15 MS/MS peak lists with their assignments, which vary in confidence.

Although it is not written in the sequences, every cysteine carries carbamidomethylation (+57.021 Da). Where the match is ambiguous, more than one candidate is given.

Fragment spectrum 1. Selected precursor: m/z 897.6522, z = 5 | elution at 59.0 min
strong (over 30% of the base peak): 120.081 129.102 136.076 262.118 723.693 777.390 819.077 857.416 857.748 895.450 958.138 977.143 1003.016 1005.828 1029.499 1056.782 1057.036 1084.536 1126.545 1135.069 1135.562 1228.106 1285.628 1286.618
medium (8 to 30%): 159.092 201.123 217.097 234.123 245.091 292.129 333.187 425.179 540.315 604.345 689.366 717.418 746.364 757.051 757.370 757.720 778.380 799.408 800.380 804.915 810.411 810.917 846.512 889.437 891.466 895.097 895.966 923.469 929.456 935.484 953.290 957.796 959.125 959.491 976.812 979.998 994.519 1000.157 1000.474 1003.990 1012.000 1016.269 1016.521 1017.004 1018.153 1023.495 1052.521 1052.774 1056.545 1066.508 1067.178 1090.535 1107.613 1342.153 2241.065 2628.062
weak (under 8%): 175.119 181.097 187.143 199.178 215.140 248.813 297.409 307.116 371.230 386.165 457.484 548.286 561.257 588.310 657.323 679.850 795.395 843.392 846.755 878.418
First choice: FNYGSIIKAIYQASGSTIDWTYSQGIKYSFTFELRDTGR
Assignment confidence: very strong, 99%
Peak assignments:
120.08  imm(F)
136.08  imm(Y)
159.09  imm(W)
175.12  y1
187.14  TI-CO internal
201.12  SI internal
215.14  TI internal
234.12  a2
245.09  b2-NH3
262.12  b2
292.13  YQ internal
333.19  y3
371.23  GSII internal
425.18  b3
746.36  y12^2+
757.05  y19^3+
777.39  b7-H2O
778.38  b7-NH3
795.40  b7
810.41  y13^2+
819.08  y20^3+
857.42  y21^3+
857.75  y21^3+ iso1
895.10  y22^3+
895.45  y15^2+
957.80  y24^3+
958.14  y24^3+ iso1
959.49  y16^2+
976.81  y25^3+
977.14  y25^3+ iso1
994.52  b9
1003.02  y17^2+
1005.83  y26^3+
1029.50  y27^3+
1084.54  y18^2+
1107.61  b10
1126.55  y29^3+
1135.07  y19^2+
1135.56  y19^2+ iso1
1228.11  y20^2+
1285.63  y21^2+
1342.15  y22^2+

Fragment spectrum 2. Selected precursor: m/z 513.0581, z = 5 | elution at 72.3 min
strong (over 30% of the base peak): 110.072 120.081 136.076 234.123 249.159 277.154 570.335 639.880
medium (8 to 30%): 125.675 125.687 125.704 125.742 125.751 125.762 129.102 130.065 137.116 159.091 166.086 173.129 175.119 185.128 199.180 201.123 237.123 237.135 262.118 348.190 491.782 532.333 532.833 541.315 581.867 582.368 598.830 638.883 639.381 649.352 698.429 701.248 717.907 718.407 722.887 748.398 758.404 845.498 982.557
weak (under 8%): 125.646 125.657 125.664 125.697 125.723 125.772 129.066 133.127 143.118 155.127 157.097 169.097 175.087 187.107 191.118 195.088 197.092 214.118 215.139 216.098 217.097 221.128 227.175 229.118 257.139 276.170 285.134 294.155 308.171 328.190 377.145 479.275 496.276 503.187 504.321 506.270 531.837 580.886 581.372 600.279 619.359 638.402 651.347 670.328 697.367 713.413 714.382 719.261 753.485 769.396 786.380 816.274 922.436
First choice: VNESSHYDLAFTDVHFKPGQIR isolated at M+1
Assignment confidence: strong, 90%
Peak assignments:
110.07  imm(H)
120.08  imm(F)
136.08  imm(Y)
175.12  y1
197.09  b2-NH3
214.12  b2
277.15  y5-NH3^2+
328.19  y8^3+
491.78  y8^2+
503.19  SHYD internal
541.32  y9^2+
570.34  y5
598.83  y10^2+
649.35  y11^2+
698.43  y6
722.89  y12^2+
758.40  y13^2+
845.50  y7
982.56  y8

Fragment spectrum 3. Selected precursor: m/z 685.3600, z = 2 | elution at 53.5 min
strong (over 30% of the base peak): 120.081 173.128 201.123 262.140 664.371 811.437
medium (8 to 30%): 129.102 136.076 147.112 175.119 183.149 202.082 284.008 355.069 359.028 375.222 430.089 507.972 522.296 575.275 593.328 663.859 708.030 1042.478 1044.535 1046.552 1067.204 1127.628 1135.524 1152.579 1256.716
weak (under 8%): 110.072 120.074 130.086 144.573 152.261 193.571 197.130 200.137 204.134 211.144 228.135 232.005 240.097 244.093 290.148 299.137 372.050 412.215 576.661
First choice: SLNSR[+0.9840]FAAFIDK
Assignment confidence: strong, 95%
Peak assignments:
120.08  imm(F)
129.10  y1-H2O
130.09  y1-NH3
147.11  y1
173.13  a2
200.14  LN-CO internal
201.12  b2
202.08  NS internal
228.14  LN internal
262.14  y2
290.15  FAA internal
375.22  y3
522.30  y4
593.33  y5
664.37  y6
811.44  y7
1152.58  y10-NH3

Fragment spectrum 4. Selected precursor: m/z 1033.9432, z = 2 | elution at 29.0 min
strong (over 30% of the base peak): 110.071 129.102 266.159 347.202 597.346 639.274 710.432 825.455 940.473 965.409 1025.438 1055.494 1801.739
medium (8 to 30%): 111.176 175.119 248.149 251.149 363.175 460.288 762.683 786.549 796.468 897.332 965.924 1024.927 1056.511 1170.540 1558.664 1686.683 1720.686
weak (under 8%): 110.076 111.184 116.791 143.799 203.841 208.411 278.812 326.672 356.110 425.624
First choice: HKDEEEEDDDDIHITAR
Assignment confidence: very strong, 99%
Peak assignments:
110.07  imm(H)
175.12  y1
248.15  b2-H2O
251.15  IH internal
266.16  b2
347.20  y3
363.18  b3-H2O
460.29  y4
597.35  y5
639.27  b5
710.43  y6
825.46  y7
940.47  y8
965.41  y16^2+
1024.93  p-H2O^2+
1025.44  p-NH3^2+
1055.49  y9
1170.54  y10
1686.68  y14
1720.69  b14
1801.74  y15

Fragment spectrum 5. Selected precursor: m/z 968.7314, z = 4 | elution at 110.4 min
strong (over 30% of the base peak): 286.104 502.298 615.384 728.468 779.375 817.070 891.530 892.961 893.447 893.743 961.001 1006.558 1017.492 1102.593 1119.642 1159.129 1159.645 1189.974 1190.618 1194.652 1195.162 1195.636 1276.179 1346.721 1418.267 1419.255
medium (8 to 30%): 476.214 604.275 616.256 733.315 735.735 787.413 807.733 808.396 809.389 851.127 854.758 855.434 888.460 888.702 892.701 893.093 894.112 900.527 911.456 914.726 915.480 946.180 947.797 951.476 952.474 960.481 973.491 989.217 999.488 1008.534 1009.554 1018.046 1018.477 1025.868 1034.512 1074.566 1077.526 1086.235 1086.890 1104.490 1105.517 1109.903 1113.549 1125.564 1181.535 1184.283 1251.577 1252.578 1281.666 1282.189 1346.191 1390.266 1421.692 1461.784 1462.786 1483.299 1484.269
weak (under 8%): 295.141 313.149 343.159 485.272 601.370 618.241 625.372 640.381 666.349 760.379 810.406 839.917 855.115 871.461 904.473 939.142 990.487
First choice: DTSPGSAYQ[+0.9840]EGGGLYALGLIHANHGGDIIDYLLNQLK
Assignment confidence: moderate, 75%
Could also be: DTSPGSAYQEGGGLYALGLIHANHGGDIIDYLLNQLK isolated at M+1 [very weak, 10%]
Peak assignments, taking the likeliest candidate:
286.10  b3-H2O
313.15  PGSA internal
343.16  TSPG internal
476.21  PGSAY internal
485.27  y4-NH3
502.30  y4
615.38  y5
616.26  b7
728.47  y6
851.13  y23^3+
891.53  y7
892.96  y34^4+
952.47  y17-NH3^2+
961.00  y17^2+
1006.56  y8
1008.53  y18-H2O^2+
1086.24  y30^3+
1102.59  y20^2+
1109.90  y31^3+
1119.64  y9
1159.13  y21^2+
1194.65  y22^2+
1195.16  y22^2+ iso1
1276.18  y23^2+
1418.27  y27^2+
1461.78  y13
1462.79  y13 iso1

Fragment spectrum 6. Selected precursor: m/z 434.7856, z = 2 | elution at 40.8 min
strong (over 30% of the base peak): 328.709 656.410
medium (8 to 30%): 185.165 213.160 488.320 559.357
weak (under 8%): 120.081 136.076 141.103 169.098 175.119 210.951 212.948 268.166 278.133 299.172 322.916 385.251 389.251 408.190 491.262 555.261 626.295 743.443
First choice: VLPAVLTR
Assignment confidence: very strong, 99%
Peak assignments:
141.10  PA-CO internal
169.10  PA internal
175.12  y1
185.17  a2
213.16  b2
268.17  PAV internal
328.71  y6^2+
385.25  y7^2+
389.25  y3
488.32  y4
559.36  y5
656.41  y6

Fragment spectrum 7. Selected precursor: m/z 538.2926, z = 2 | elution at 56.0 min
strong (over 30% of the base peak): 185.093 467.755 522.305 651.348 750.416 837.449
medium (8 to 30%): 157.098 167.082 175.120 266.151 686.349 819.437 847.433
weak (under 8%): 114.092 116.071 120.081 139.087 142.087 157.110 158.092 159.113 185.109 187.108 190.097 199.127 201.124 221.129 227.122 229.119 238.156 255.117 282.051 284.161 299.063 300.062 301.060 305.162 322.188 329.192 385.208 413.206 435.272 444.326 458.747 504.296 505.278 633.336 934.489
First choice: [+42.0106]-VPSVESLFR
Assignment confidence: very strong, 99%
Peak assignments:
114.09  a1
120.08  imm(F)
142.09  b1
157.10  PS-CO internal
157.11  y1-H2O
158.09  y1-NH3
159.11  SV-CO internal
167.08  PS-H2O internal
175.12  y1
185.09  PS internal
187.11  SV internal
201.12  SL internal
221.13  b2-H2O
229.12  VE internal
266.15  PSV-H2O internal
284.16  PSV internal
305.16  y2-NH3
322.19  y2
413.21  PSVE internal
435.27  y3
458.75  y8-H2O^2+
467.76  y8^2+
504.30  y4-H2O
505.28  y4-NH3
522.31  y4
633.34  y5-H2O
651.35  y5
750.42  y6
819.44  y7-H2O
837.45  y7

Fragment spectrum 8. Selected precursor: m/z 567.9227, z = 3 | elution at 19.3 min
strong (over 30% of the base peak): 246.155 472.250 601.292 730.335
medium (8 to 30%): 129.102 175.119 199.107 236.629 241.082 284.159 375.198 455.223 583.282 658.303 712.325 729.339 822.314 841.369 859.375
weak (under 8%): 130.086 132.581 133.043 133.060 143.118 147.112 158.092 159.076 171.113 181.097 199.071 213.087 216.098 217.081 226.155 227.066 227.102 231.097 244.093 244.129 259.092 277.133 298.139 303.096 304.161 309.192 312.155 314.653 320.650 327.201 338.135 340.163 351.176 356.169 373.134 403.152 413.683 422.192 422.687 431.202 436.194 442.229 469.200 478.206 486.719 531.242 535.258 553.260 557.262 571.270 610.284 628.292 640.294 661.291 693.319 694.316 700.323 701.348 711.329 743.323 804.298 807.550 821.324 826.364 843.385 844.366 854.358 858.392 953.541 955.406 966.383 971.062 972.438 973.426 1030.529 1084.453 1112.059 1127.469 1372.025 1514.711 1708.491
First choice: TPKDESAN[+0.9840]QEEPEAR
Assignment confidence: moderate, 75%
Could also be: TPKDESANQ[+0.9840]EEPEAR [very weak, 20%]
Positional isomers that this scan does not fully resolve.
Peak assignments, taking the likeliest candidate:
158.09  y1-NH3
159.08  SA internal
171.11  a2
175.12  y1
181.10  b2-H2O
199.07  ES-H2O internal
199.11  b2
216.10  N[+0.9840]Q-CO internal
217.08  ES internal
226.16  PK internal
227.10  EP internal
231.10  EE-CO internal
236.63  y4^2+
241.08  EE-H2O internal
244.09  N[+0.9840]Q internal
244.13  KD internal
246.16  y2
259.09  EE internal
277.13  b5-H2O^2+
298.14  PEA internal
309.19  b3-H2O
320.65  b6-H2O^2+
327.20  b3
356.17  b7-H2O^2+
373.13  N[+0.9840]QE internal
375.20  y3
413.68  b8-H2O^2+
422.69  b8^2+
442.23  b4
455.22  y4-NH3
472.25  y4
478.21  b9-NH3^2+
486.72  b9^2+
553.26  b5-H2O
571.27  b5
583.28  y5-H2O
601.29  y5
628.29  PKDESA internal
640.29  b6-H2O
658.30  b6
701.35  a7
711.33  b7-H2O
729.34  b7
730.34  y6
743.32  y13-H2O^2+
841.37  y7-NH3
844.37  b8
858.39  y7
955.41  b9-NH3
973.43  y8

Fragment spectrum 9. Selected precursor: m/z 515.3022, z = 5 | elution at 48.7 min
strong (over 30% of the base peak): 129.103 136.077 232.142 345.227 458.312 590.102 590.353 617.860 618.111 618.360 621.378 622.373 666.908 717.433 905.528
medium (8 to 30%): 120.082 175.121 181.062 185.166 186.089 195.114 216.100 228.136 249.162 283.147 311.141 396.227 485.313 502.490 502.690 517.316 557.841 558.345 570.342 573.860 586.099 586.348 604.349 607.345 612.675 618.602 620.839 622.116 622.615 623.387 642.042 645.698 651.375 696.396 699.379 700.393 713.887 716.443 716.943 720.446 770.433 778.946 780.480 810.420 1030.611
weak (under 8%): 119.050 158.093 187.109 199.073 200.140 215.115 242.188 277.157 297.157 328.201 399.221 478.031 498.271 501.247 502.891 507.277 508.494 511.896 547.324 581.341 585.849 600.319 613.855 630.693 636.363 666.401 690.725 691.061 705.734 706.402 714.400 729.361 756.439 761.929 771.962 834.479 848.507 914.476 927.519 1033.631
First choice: SQERVEGKVQVSVLKGQVYILGR
Assignment confidence: very strong, 99%
Peak assignments:
136.08  imm(Y)
158.09  y1-NH3
175.12  y1
186.09  GQ internal
187.11  VS internal
199.07  b2-NH3
200.14  VQ-CO internal
215.12  y2-NH3
216.10  b2
228.14  VQ internal
232.14  y2
242.19  LK internal
249.16  YI-CO internal
277.16  YI internal
328.20  y3-NH3
345.23  y3
458.31  y4
498.27  b9-H2O^2+
501.25  b4
507.28  b9^2+
511.90  p-NH3^5+
517.32  y9^2+
573.86  y10^2+
600.32  b5
604.35  y5-NH3
620.84  b11^2+
621.38  y5
623.39  y11^2+
651.38  b18^3+
666.91  y12^2+
705.73  b19^3+
713.89  b13^2+
716.44  y13^2+
716.94  y13^2+ iso1
720.45  y6
729.36  b6
761.93  b14-NH3^2+
770.43  b14^2+
771.96  y14-NH3^2+
780.48  y14^2+
834.48  b15^2+
848.51  y7
905.53  y8
914.48  b8
1033.63  y9

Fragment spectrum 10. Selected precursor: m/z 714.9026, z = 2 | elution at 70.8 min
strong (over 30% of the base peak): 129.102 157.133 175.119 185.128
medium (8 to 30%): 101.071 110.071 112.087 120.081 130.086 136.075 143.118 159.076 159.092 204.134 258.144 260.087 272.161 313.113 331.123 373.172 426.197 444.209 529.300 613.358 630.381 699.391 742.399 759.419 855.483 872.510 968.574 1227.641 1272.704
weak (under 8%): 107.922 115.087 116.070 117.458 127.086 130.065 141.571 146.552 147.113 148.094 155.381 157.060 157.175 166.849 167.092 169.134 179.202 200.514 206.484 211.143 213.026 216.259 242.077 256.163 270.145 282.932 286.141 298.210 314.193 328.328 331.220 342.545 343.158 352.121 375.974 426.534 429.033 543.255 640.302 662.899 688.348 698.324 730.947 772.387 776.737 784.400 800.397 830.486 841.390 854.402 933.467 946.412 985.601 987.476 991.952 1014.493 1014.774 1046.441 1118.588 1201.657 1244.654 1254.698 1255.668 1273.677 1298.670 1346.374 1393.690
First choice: [+43.0058]-LASELLEWIRR
Assignment confidence: very strong, 99%
Peak assignments:
112.09  imm(R-NH3)
129.10  a1
159.09  imm(W)
175.12  y1
314.19  y2-NH3
331.22  y2
426.20  b4-H2O
444.21  b4
613.36  y4-NH3
630.38  y4
742.40  y5-NH3
759.42  y5
855.48  y6-NH3
872.51  y6
968.57  y7-NH3
985.60  y7
1201.66  y9
1254.70  b10
1255.67  y10-NH3
1272.70  y10

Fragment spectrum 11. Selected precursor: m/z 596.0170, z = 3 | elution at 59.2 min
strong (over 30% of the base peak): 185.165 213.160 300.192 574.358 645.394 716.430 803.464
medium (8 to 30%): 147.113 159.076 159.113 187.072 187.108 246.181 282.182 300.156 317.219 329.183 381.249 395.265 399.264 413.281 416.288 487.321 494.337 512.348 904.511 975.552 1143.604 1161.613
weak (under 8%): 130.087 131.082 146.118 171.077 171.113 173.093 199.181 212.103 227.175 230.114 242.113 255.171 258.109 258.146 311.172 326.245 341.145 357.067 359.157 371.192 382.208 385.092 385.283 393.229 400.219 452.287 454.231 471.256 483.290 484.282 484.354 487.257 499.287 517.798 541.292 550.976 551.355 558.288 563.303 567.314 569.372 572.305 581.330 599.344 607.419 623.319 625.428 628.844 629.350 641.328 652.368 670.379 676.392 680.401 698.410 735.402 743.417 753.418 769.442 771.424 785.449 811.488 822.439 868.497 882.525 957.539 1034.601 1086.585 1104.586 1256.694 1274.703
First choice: VISVILGEATSAASAVAVK
Assignment confidence: very strong, 99%
Peak assignments:
130.09  y1-NH3
131.08  SA-CO internal
147.11  y1
159.08  SA internal
159.11  y3^2+
171.11  LG internal
173.09  AT internal
185.17  a2
187.07  GE internal
187.11  SV internal
199.18  IL-CO internal
212.10  SAA-H2O internal
213.16  b2
227.18  IL internal
230.11  SAA internal
246.18  y2
258.11  GEA internal
258.15  SAV internal
282.18  b3-H2O
300.16  LGE internal
300.19  b3
317.22  y3
326.25  VIL internal
329.18  ASAV internal
359.16  GEAT internal
371.19  LGEA internal
381.25  b4-H2O
393.23  y9-H2O^2+
399.26  b4
416.29  y4
484.35  a5
487.32  y5
494.34  b5-H2O
512.35  b5
572.31  y13-H2O^2+
574.36  y6
607.42  b6-H2O
625.43  b6
628.84  y14-H2O^2+
629.35  y14-H2O^2+ iso1
645.39  y7
716.43  y8
785.45  y9-H2O
803.46  y9
811.49  b8
882.53  b9
904.51  y10
957.54  y11-H2O
975.55  y11
1086.59  y12-H2O
1104.59  y12
1143.60  y13-H2O
1161.61  y13
1256.69  y14-H2O
1274.70  y14

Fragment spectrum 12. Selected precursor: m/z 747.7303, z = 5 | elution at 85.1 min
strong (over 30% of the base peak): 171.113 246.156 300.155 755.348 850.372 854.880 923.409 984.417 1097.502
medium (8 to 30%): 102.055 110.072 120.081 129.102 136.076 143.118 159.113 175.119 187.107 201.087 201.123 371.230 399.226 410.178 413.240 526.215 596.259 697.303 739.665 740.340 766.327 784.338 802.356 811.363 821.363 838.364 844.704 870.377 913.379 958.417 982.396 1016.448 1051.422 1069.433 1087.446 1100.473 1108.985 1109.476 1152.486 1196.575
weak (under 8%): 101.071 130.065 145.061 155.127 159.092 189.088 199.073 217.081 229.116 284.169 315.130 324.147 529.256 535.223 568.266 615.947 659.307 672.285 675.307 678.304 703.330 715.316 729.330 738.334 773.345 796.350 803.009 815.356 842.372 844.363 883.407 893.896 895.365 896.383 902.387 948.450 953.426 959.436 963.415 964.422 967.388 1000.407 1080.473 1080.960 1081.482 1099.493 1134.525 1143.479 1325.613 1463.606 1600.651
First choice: GSAGHWTSESSVSGSTGQWHSESGSFRPDSPGSGN[+0.9840]AR
Assignment confidence: very strong, 99%
Peak assignments:
101.07  imm(Q)
102.06  imm(E)
110.07  imm(H)
120.08  imm(F)
145.06  b2
159.09  imm(W)
159.11  SV-CO internal
175.12  y1
187.11  SV internal
189.09  TS internal
199.07  SE-H2O internal
217.08  SE internal
246.16  y2
324.15  HW internal
410.18  b5
535.22  b11-H2O^2+
568.27  a6
596.26  b6
615.95  y18^3+
659.31  y7
697.30  b7
703.33  y14^2+
738.33  y15-NH3^2+
739.67  y21^3+
766.33  b8-H2O
773.35  y22^3+
784.34  b8
802.36  y23^3+
811.36  y16^2+
821.36  y24^3+
850.37  y25^3+
854.88  y17^2+
895.37  b9-H2O
913.38  b9
923.41  y18^2+
958.42  y10
982.40  b10-H2O
1000.41  b10
1016.45  y19^2+
1069.43  b11-H2O
1080.47  y20^2+
1087.45  b11
1097.50  y11-NH3
1100.47  y21-NH3^2+
1108.99  y21^2+

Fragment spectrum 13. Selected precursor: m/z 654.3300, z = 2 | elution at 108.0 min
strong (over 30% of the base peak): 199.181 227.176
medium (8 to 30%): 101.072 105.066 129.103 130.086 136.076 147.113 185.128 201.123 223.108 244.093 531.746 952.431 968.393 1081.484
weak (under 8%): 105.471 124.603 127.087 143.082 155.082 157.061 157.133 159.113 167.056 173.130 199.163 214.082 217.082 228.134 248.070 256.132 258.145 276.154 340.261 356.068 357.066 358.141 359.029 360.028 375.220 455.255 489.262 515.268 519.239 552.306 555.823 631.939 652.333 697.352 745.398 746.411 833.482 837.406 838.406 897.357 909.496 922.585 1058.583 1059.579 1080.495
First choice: LLQ[+0.9840]DANYNVEK
Assignment confidence: strong, 90%
Could also be: LLQDANYNVEK isolated at M+1 [very weak, 5%]
The extra dalton could be deamidation or an isotope peak.
Peak assignments, taking the likeliest candidate:
129.10  y1-H2O
130.09  y1-NH3
136.08  imm(Y)
147.11  y1
199.18  a2
227.18  b2
258.15  y2-H2O
276.15  y2
375.22  y3
489.26  y4
652.33  y5
837.41  y7
838.41  y7 iso1
952.43  y8
1081.48  y9

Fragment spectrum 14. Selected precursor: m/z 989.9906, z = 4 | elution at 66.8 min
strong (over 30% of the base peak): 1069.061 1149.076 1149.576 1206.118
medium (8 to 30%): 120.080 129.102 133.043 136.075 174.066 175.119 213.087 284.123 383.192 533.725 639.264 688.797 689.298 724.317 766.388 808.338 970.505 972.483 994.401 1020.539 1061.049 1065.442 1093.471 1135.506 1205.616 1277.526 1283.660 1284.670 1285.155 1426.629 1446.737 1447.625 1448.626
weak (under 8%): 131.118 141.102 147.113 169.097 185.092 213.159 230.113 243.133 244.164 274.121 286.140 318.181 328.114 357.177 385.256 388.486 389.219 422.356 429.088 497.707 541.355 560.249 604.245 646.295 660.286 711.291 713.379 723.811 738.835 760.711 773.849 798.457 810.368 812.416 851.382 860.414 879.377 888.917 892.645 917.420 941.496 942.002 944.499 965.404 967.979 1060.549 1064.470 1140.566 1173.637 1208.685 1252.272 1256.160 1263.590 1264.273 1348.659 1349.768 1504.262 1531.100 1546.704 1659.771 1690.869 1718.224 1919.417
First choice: APDAGGCLHADPDLGVLCPTGCQLQEALLQQERPIR isolated at M+1
Assignment confidence: strong, 90%
Peak assignments:
133.04  imm(C(cam))
141.10  a2
169.10  b2
175.12  y1
284.12  b3
286.14  DLG internal
328.11  DPD internal
383.19  PDLG internal
385.26  y3
541.36  y4
639.26  b13^2+
724.32  b15^2+
766.39  y19^3+
773.85  b16^2+
798.46  y6
851.38  a9
879.38  b9
941.50  y15^2+
942.00  y15^2+ iso1
1020.54  y17^2+
1060.55  y18-NH3^2+
1061.05  y18-NH3^2+ iso1
1065.44  b11
1069.06  y18^2+
1140.57  y19-NH3^2+
1149.08  y19^2+
1149.58  y19^2+ iso1
1205.62  y20^2+
1206.12  y20^2+ iso1
1277.53  b13
1283.66  y22^2+
1447.63  b15
1448.63  b15 iso1
1546.70  b16
1659.77  b17

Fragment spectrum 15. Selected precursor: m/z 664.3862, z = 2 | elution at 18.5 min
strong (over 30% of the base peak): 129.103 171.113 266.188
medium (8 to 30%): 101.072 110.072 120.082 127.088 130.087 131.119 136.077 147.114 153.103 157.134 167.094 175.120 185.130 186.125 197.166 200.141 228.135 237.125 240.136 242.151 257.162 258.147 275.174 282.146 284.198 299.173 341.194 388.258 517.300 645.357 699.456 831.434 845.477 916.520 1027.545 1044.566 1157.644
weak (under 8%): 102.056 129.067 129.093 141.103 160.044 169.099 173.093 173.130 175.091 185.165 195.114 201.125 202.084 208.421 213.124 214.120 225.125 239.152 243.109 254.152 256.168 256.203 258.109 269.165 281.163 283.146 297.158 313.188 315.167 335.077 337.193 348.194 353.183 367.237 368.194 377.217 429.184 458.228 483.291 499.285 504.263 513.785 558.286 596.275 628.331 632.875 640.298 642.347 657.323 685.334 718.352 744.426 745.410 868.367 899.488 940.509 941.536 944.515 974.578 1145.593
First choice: [+42.0106]-KLQATVQELQK
Assignment confidence: very strong, 99%
Peak assignments:
101.07  imm(Q)
102.06  imm(E)
129.10  y1-H2O
130.09  y1-NH3
147.11  y1
171.11  b1
256.20  a2
257.16  y2-H2O
258.15  y2-NH3
266.19  b2-H2O
275.17  y2
284.20  b2
313.19  LQA internal
388.26  y3
458.23  TVQE internal
483.29  b4
499.29  y4-H2O
513.79  y9-H2O^2+
517.30  y4
628.33  y5-NH3
645.36  y5
744.43  y6
845.48  y7
899.49  y8-NH3
916.52  y8
940.51  b8
1027.55  y9-NH3
1044.57  y9
1157.64  y10

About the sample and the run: Biological source: Homo sapiens. The enzyme used for digestion was trypsin. Precursors were fragmented using HCD.